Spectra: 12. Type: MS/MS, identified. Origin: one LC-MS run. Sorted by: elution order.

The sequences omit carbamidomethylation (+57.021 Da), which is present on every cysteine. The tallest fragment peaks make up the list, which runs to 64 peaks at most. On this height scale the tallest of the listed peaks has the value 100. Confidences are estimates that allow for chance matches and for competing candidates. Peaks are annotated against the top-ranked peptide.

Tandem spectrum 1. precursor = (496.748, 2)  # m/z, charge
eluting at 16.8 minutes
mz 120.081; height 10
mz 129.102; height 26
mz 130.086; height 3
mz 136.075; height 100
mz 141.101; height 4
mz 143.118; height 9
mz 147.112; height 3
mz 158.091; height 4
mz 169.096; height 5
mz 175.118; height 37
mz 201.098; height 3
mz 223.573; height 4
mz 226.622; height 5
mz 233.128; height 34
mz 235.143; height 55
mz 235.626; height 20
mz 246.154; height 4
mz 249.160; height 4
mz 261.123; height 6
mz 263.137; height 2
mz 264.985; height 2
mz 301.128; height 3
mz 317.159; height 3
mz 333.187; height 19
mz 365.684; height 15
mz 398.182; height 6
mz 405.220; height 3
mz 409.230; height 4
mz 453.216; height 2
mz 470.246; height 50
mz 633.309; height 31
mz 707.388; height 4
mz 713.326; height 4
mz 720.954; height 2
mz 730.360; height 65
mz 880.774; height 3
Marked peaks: 175.118 [y1], 246.154 [y2], 333.187 [y3], 470.246 [y4], 235.626 [y4(2+)], 633.309 [y5], 317.159 [y5(2+)], 730.360 [y6], 365.684 [y6(2+)], 263.137 [b2], 158.091 [y1-NH3], 453.216 [y4-NH3], 226.622 [y4-H2O(2+)], 235.143 [a2], 233.128 [internal PY-CO], 261.123 [internal PY], 301.128 [internal YH], 398.182 [internal PYH], 136.075 [imm(Y)]
Ranking:
#1 YVPYHSAR | 0.99

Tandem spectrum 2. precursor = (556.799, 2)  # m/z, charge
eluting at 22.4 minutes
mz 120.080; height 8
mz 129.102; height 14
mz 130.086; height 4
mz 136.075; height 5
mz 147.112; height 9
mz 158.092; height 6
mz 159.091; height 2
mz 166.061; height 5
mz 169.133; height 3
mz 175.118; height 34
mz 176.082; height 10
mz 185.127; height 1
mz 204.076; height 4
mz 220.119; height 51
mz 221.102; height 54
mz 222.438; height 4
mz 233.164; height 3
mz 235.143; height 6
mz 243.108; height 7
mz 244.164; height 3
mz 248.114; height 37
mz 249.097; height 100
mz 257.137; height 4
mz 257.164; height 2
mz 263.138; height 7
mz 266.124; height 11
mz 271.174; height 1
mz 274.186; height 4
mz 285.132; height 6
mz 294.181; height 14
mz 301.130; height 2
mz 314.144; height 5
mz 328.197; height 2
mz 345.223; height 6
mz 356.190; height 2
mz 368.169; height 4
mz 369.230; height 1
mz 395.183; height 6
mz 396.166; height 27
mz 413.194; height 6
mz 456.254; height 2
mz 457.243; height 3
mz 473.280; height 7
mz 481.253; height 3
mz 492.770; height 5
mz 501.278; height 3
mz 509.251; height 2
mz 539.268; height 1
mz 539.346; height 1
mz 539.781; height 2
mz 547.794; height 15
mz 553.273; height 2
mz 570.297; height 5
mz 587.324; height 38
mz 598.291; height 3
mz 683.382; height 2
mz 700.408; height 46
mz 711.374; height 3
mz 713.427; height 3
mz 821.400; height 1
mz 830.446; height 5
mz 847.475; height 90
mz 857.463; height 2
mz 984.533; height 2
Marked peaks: 175.118 [y1], 274.186 [y2], 345.223 [y3], 473.280 [y4], 587.324 [y5], 700.408 [y6], 847.475 [y7], 984.533 [y8], 492.770 [y8(2+)], 266.124 [b2], 413.194 [b3], 158.092 [y1-NH3], 328.197 [y3-NH3], 456.254 [y4-NH3], 570.297 [y5-NH3], 683.382 [y6-NH3], 830.446 [y7-NH3], 248.114 [b2-H2O], 249.097 [b2-NH3], 395.183 [b3-H2O], 396.166 [b3-NH3], 509.251 [b4-NH3], 821.400 [b7-H2O], 547.794 [parent-H2O(2+)], 243.108 [internal NQ], 257.137 [internal HF-CO], 285.132 [internal HF], 314.144 [internal NQA], 356.190 [internal INQ], 120.080 [imm(F)]
Ranking:
#1 QHFINQAVR | 0.99

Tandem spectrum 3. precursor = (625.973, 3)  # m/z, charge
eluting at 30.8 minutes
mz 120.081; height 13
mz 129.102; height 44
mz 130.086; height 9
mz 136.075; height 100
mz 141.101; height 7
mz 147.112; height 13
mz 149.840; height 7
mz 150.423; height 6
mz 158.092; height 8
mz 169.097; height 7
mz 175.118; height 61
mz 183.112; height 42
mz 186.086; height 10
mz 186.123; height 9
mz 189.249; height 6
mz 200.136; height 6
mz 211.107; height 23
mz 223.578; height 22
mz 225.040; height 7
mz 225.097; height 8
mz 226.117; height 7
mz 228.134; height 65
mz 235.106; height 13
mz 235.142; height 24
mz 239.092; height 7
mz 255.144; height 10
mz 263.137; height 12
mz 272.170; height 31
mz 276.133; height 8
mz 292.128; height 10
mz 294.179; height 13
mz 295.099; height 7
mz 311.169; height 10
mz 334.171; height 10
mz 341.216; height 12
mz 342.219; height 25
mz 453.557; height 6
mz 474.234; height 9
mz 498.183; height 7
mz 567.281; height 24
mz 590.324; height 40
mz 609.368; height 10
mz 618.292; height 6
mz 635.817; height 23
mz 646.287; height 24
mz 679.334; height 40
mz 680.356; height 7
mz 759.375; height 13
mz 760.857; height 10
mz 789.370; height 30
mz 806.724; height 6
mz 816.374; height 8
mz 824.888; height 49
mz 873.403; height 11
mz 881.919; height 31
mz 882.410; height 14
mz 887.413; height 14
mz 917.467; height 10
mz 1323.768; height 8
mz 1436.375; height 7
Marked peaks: 175.118 [y1], 272.170 [y2], 567.281 [y9(2+)], 635.817 [y10(2+)], 679.334 [y11(2+)], 760.857 [y12(2+)], 789.370 [y13(2+)], 824.888 [y14(2+)], 881.919 [y15(2+)], 228.134 [b2], 158.092 [y1-NH3], 255.144 [y2-NH3], 816.374 [y14-NH3(2+)], 873.403 [y15-NH3(2+)], 211.107 [b2-NH3], 200.136 [a2], 186.086 [internal NA], 225.097 [internal SH], 292.128 [internal AGY], 136.075 [imm(Y)]
Ranking:
#1 LNAGYSHTTTEWSRPR | 0.99

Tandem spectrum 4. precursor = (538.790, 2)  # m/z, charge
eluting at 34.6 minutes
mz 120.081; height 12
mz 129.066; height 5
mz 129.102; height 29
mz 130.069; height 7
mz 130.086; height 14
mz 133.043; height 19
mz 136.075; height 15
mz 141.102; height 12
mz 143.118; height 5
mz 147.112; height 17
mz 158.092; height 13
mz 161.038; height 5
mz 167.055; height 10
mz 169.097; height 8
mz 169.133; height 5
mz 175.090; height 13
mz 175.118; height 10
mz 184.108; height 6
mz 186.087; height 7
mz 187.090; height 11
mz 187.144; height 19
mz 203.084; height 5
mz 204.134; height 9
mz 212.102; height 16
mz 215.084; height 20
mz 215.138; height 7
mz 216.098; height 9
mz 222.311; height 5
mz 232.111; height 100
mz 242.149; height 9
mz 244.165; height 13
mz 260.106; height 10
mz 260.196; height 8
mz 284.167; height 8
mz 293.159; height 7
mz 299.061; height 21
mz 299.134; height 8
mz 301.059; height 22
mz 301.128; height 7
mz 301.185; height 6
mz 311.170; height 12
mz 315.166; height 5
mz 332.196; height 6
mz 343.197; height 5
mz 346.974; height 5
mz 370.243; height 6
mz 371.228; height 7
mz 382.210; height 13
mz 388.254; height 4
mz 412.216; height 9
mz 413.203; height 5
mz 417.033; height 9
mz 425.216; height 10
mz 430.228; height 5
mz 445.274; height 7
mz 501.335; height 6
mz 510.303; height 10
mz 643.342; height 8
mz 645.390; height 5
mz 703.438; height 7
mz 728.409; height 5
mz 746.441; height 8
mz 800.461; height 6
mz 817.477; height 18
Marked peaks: 147.112 [y1], 204.134 [y2], 332.196 [y3], 445.274 [y4], 645.390 [y6], 746.441 [y7], 203.084 [b2], 129.102 [y1-H2O], 130.086 [y1-NH3], 315.166 [y3-NH3], 175.090 [a2]
Ranking:
#1 MAQTSLLQGK | 0.90
Another precursor seems to contribute: CVNTTLQIK (2+), giving 260.106 [b2], 260.196 [y2], 388.254 [y3], 501.335 [y4], 703.438 [y6], 817.477 [y7]

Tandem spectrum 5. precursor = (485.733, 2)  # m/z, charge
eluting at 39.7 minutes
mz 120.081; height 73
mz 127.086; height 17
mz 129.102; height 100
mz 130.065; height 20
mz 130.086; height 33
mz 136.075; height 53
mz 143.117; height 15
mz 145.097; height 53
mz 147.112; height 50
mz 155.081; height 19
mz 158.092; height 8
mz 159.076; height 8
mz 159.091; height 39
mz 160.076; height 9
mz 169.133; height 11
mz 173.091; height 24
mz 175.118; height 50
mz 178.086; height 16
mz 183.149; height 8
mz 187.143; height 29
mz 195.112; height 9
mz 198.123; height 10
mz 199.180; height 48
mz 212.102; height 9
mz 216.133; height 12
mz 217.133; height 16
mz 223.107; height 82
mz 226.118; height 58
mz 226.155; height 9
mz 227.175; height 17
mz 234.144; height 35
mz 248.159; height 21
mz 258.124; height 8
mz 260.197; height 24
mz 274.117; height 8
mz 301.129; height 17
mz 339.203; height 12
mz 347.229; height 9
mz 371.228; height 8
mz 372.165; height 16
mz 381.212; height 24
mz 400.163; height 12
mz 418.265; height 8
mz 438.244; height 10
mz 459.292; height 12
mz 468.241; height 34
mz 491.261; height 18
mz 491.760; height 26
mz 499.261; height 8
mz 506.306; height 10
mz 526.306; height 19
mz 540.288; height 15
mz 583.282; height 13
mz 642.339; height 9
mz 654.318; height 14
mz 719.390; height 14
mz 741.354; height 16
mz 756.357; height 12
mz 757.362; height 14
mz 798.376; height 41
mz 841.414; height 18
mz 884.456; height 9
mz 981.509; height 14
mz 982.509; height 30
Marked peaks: 147.112 [y1], 234.144 [y2], 381.212 [y3], 468.241 [y4], 654.318 [y5], 741.354 [y6], 798.376 [y7], 173.091 [b2], 129.102 [y1-H2O], 130.086 [y1-NH3], 216.133 [y2-H2O], 155.081 [b2-H2O], 212.102 [b3-H2O], 145.097 [a2], 120.081 [imm(F)], 159.091 [imm(W)]
Ranking:
#1 ATGSWSFSK | 0.99

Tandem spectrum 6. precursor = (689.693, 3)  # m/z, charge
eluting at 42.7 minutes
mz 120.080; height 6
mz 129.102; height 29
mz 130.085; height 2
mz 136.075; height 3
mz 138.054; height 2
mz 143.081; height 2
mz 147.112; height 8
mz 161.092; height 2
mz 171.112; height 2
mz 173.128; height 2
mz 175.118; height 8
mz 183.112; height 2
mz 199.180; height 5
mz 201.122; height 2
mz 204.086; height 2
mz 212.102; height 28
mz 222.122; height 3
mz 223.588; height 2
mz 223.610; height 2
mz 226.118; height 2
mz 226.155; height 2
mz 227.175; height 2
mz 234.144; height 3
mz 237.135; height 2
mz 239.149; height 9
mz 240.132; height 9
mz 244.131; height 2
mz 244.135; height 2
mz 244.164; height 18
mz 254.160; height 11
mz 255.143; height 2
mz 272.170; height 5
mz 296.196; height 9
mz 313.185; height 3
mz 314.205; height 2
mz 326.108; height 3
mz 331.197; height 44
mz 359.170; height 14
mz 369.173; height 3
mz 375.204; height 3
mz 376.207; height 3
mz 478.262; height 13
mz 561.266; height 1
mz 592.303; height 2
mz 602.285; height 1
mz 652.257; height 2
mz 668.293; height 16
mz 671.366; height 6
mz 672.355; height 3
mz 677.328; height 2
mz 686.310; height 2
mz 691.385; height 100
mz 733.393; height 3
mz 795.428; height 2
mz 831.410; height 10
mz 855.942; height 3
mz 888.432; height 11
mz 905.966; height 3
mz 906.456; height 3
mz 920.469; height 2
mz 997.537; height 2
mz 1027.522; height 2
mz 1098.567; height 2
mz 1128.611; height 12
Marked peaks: 175.118 [y1], 272.170 [y2], 733.393 [y6], 1128.611 [y10], 691.385 [y12(2+)], 905.966 [y16(2+)], 686.310 [b6], 254.160 [y2-H2O], 255.143 [y2-NH3], 239.149 [b2-H2O], 240.132 [b2-NH3], 120.080 [b2-H2O(2+)], 369.173 [b3-NH3], 668.293 [b6-H2O], 375.204 [internal VQF]
Ranking:
#1 QKENADPRPAVQFSNLPR | 0.90

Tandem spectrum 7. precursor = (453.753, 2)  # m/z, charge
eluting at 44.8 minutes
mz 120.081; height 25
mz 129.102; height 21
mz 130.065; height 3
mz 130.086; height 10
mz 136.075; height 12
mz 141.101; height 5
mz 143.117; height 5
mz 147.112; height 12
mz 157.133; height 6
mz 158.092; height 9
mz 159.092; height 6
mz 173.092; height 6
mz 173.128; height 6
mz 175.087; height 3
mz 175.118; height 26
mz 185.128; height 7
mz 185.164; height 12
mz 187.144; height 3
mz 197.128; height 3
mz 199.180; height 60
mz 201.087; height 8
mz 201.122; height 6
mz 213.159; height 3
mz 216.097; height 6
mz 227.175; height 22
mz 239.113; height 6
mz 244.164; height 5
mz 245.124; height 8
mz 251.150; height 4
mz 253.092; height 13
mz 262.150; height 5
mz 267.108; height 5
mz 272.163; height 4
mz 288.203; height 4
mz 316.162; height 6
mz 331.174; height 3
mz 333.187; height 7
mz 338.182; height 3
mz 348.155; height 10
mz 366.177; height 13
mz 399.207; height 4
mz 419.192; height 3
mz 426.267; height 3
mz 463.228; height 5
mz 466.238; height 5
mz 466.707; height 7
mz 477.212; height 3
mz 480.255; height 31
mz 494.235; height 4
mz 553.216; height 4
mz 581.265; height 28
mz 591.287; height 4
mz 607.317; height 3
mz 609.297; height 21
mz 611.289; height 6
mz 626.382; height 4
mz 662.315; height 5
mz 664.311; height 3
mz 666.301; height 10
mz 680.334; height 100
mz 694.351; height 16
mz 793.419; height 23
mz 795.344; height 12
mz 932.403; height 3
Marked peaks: 175.118 [y1], 262.150 [y2], 333.187 [y3], 480.255 [y4], 609.297 [y5], 680.334 [y6], 793.419 [y7], 227.175 [b2], 158.092 [y1-NH3], 245.124 [y2-NH3], 316.162 [y3-NH3], 463.228 [y4-NH3], 591.287 [y5-H2O], 199.180 [a2], 157.133 [internal LA-CO], 173.092 [internal AE-CO], 185.128 [internal LA], 201.087 [internal AE], 348.155 [internal AEF], 419.192 [internal AEFA], 120.081 [imm(F)]
Ranking:
#1 LLAEFASR | 0.99

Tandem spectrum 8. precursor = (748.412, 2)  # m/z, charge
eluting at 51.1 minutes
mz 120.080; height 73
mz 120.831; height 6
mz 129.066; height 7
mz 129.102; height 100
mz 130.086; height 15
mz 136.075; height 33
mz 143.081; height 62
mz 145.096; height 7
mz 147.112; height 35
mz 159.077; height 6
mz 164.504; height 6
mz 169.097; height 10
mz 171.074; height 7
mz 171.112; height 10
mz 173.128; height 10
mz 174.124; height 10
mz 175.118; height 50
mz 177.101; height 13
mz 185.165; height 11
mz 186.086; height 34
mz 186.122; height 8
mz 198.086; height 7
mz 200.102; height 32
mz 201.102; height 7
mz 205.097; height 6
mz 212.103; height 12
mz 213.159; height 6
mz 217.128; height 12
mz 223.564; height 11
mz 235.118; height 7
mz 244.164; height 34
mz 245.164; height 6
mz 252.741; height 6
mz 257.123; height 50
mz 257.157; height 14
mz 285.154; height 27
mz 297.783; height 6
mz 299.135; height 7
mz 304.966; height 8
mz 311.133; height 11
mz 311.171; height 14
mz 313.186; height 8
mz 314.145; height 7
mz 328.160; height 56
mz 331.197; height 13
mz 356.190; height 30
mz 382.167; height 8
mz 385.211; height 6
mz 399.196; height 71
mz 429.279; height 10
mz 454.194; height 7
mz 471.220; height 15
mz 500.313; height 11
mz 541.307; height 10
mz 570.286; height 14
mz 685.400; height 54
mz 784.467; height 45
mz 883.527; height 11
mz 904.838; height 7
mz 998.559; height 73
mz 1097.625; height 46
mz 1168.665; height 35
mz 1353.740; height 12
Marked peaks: 175.118 [y1], 998.559 [y8], 1097.625 [y9], 1168.665 [y10], 257.123 [b2], 328.160 [b3], 399.196 [b4], 311.133 [b3-NH3], 382.167 [b4-NH3]
Ranking:
#1 QQAAVWAQGKRPR | 0.90

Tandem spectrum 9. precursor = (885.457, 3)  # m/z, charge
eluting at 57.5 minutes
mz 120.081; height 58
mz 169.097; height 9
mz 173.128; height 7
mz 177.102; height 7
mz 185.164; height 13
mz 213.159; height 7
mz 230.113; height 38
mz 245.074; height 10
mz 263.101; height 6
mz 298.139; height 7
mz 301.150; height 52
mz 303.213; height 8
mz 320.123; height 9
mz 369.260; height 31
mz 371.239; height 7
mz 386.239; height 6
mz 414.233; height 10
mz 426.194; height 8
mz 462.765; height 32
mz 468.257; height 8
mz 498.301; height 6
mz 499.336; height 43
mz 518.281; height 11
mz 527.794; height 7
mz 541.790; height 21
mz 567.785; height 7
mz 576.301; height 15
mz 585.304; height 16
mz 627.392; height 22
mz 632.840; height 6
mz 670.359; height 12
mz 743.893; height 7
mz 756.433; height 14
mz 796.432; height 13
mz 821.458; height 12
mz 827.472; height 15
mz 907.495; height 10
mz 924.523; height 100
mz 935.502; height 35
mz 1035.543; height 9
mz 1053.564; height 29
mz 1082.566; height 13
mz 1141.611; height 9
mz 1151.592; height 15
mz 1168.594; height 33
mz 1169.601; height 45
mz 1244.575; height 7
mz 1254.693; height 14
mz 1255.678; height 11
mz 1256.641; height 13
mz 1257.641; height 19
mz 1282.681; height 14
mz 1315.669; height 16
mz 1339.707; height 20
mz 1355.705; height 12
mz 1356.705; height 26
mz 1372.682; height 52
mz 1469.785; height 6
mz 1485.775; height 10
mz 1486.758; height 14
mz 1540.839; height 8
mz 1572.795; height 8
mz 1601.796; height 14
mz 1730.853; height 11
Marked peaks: 303.213 [y2], 499.336 [y4], 627.392 [y5], 756.433 [y6], 827.472 [y7], 414.233 [y7(2+)], 924.523 [y8], 462.765 [y8(2+)], 1053.564 [y9], 1168.594 [y10], 1315.669 [y11], 1372.682 [y12], 1485.775 [y13], 1572.795 [y14], 213.159 [b2], 369.260 [b3], 821.458 [b9], 935.502 [b10], 468.257 [b10(2+)], 1082.566 [b11], 541.790 [b11(2+)], 1169.601 [b12], 585.304 [b12(2+)], 1282.681 [b13], 1339.707 [b14], 670.359 [b14(2+)], 1486.758 [b15], 743.893 [b15(2+)], 1601.796 [b16], 1730.853 [b17], 907.495 [y8-NH3], 1035.543 [y9-H2O], 518.281 [y9-H2O(2+)], 1151.592 [b12-H2O], 576.301 [b12-H2O(2+)], 632.840 [b13-H2O(2+)], 185.164 [a2], 1141.611 [a12], 1254.693 [a13], 169.097 [internal PA], 245.074 [internal DE], 263.101 [internal FD], 298.139 [internal EPA], 320.123 [internal GFD], 426.194 [internal PAEQ], 120.081 [imm(F)]
Ranking:
#1 VLRPPGGGSNFSLGFDEPAEQPVRK | 0.99

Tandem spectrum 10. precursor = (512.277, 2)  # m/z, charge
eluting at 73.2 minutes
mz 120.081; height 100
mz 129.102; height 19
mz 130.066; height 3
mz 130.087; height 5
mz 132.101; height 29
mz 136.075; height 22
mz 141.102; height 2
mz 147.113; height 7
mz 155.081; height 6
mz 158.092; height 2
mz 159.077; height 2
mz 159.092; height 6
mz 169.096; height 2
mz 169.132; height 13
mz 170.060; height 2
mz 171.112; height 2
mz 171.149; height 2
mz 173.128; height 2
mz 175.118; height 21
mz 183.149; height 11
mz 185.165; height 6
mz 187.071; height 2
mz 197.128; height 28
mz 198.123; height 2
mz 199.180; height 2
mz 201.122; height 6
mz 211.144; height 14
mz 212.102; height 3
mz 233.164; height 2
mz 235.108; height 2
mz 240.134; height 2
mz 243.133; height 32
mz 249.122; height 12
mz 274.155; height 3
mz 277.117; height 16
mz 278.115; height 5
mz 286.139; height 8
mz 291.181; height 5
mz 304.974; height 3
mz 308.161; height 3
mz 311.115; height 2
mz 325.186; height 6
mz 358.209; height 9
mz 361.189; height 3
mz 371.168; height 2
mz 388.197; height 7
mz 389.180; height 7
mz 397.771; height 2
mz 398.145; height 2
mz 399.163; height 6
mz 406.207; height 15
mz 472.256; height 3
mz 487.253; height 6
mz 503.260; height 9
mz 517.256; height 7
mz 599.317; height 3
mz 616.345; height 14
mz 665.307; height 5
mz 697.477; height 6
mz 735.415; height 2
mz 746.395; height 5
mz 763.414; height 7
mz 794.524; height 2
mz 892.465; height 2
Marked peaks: 132.101 [y1], 406.207 [b3], 503.260 [b4], 616.345 [b5], 763.414 [b6], 243.133 [y2-H2O], 274.155 [b2-H2O], 388.197 [b3-H2O], 389.180 [b3-NH3], 599.317 [b5-NH3], 735.415 [a6], 183.149 [internal PL-CO], 211.144 [internal PL], 212.102 [internal NP], 249.122 [internal FE-CO], 277.117 [internal FE], 278.115 [internal YN], 325.186 [internal NPL], 358.209 [internal PLF], 472.256 [internal NPLF], 487.253 [internal PLFE], 120.081 [imm(F)], 136.075 [imm(Y)]
Ranking:
#1 KYNPLFEL | 0.99

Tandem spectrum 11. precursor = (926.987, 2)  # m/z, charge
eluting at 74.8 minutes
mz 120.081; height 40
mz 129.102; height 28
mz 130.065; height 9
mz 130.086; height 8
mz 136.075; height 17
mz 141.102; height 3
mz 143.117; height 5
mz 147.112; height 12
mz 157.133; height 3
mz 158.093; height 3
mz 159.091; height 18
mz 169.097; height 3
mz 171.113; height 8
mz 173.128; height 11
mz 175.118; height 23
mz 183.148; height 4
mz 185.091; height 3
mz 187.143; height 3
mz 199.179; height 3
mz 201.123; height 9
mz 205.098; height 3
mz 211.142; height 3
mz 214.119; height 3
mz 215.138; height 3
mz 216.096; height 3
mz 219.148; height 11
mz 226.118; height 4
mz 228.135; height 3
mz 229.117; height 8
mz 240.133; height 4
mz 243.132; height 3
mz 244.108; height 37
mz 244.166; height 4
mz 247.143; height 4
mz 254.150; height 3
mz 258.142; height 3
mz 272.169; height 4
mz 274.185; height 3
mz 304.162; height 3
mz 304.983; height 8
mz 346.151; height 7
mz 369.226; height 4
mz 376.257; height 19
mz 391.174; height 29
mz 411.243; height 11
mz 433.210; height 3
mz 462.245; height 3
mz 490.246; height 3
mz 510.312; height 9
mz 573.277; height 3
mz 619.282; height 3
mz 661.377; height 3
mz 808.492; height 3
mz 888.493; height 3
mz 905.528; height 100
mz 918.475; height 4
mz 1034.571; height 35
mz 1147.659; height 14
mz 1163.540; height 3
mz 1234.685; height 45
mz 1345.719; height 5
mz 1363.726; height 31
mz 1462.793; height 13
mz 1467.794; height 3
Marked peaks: 175.118 [y1], 274.185 [y2], 411.243 [y3], 510.312 [y4], 905.528 [y8], 1034.571 [y9], 1147.659 [y10], 1234.685 [y11], 1363.726 [y12], 1462.793 [y13], 244.108 [b2], 391.174 [b3], 490.246 [b4], 619.282 [b5], 158.093 [y1-NH3], 888.493 [y8-NH3], 1345.719 [y12-H2O], 462.245 [a4], 918.475 [parent-NH3(2+)], 141.102 [internal PA-CO], 169.097 [internal PA], 173.128 [internal SL-CO], 201.123 [internal SL], 205.098 [internal GF], 215.138 [internal LE-CO], 219.148 [internal FV-CO], 228.135 [internal QV], 229.117 [internal VE], 243.132 [internal LE], 247.143 [internal FV], 304.162 [internal GFV], 433.210 [internal GFVE], 120.081 [imm(F)], 159.091 [imm(W)]
Ranking:
#1 WGFVESLEPAQVVHVR | 0.99

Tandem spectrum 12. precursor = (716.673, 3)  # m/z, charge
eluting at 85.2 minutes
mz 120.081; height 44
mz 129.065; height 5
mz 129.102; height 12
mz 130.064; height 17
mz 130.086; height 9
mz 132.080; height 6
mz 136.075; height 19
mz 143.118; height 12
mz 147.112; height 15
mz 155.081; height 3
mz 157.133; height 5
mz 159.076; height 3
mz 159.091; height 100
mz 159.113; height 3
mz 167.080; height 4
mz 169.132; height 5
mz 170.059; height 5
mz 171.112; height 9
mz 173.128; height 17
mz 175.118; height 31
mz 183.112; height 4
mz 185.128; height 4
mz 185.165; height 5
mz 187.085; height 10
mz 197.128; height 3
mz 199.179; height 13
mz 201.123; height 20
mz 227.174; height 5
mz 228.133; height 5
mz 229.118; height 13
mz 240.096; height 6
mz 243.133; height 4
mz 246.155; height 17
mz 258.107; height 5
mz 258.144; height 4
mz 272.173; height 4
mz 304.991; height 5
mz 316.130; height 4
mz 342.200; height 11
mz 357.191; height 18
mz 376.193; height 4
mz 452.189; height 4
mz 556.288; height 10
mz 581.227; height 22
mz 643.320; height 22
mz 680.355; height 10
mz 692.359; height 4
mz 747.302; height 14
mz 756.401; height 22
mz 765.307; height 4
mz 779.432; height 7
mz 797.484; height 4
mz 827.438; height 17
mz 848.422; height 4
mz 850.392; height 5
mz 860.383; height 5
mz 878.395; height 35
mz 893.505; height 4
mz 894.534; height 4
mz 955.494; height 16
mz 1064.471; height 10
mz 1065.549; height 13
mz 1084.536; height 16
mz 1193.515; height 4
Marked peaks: 175.118 [y1], 246.155 [y2], 556.288 [y4], 643.320 [y5], 756.401 [y6], 827.438 [y7], 955.494 [y8], 1084.536 [y9], 692.359 [y11(2+)], 452.189 [b4], 581.227 [b5], 765.307 [b7], 878.395 [b8], 1064.471 [b9], 1193.515 [b10], 376.193 [y3-NH3], 747.302 [b7-H2O], 860.383 [b8-H2O], 157.133 [internal AL-CO], 173.128 [internal SL-CO], 183.112 [internal SL-H2O], 185.128 [internal AL], 201.123 [internal SL], 240.096 [internal EQ-H2O], 258.107 [internal EQ], 316.130 [internal WE], 120.081 [imm(F)], 136.075 [imm(Y)], 159.091 [imm(W)]
Ranking:
#1 HGEQEPSLWEQALSYFAR | 0.99

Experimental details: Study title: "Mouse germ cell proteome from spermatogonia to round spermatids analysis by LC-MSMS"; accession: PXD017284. Sample source (organism): Mus musculus. The sample: material: male germ cells; fraction: fraction 4. Enzyme: trypsin. Acquisition details: instrument Q Exactive HF, fragmentation HCD.